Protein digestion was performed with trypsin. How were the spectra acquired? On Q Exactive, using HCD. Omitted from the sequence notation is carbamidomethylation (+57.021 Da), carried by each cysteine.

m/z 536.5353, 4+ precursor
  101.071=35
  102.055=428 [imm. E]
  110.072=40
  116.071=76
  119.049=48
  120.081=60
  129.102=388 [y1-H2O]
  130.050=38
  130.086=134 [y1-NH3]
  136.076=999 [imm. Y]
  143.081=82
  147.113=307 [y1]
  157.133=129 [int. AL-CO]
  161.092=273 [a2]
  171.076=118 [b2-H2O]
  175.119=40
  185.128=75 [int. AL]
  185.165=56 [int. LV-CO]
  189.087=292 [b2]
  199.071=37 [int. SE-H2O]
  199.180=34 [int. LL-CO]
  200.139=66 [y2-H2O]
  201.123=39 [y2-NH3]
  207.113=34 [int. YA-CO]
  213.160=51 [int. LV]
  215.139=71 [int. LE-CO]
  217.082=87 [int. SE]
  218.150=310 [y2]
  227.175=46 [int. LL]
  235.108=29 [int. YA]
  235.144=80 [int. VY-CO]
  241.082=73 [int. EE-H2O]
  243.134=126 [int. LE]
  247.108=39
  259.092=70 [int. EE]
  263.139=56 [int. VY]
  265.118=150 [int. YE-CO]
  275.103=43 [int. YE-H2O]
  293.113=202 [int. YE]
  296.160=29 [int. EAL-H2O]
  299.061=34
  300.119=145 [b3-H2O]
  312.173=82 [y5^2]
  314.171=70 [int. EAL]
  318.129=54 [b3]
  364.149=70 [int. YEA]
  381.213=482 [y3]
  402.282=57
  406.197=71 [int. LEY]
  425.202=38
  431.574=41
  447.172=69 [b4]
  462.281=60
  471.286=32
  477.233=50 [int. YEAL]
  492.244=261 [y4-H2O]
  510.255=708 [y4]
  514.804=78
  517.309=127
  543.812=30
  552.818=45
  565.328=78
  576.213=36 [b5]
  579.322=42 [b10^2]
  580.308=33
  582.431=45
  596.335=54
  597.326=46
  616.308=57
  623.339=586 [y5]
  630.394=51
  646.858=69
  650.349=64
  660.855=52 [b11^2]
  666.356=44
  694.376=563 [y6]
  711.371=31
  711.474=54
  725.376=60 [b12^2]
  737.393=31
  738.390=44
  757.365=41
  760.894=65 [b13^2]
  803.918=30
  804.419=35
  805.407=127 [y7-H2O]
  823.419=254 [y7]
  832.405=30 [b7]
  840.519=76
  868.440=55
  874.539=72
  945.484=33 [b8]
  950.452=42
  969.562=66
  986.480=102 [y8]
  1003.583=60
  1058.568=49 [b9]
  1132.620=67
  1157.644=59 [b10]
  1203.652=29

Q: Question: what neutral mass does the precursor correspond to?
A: 2142.112 Da, from (m/z − 1.00728) × 4.

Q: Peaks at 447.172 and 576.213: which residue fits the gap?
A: They sit 129.041 apart, and that matches glutamate (E) (residue mass 129.043).

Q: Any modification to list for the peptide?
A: No reportable modification.

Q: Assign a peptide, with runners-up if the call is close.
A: TSEEEKKLLVYEALEYAK
Chance of being right: 99%

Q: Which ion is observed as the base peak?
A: The annotation at m/z 136.076 is imm. Y, which stands for the immonium ion of tyrosine.

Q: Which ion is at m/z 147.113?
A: m/z 147.113 represents y1, namely the last residue (K), charge 1+.

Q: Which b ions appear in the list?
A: b2, b3, b4, b5, b7, b8, b9, b10, b11, b12 and b13.

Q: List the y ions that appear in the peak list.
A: y1, y2, y3, y4, y5, y6, y7 and y8.